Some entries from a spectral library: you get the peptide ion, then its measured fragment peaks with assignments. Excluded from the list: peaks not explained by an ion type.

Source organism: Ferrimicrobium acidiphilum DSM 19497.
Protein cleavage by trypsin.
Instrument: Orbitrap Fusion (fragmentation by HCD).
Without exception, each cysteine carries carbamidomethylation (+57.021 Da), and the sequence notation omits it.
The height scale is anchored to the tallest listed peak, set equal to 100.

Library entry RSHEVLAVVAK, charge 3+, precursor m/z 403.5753
129.102 33 y1-H2O
130.086 35 y1-NH3
147.112 27 y1
218.149 44 y2
255.626 100 b4^2
305.160 93 b5^2
317.220 31 y3
361.702 37 b6^2
381.201 73 b3
397.220 68 b7^2
416.288 35 y4
487.321 48 y5
510.246 90 b4
600.411 65 y6
609.309 66 b5
793.438 41 b7
Confidence in the match: confident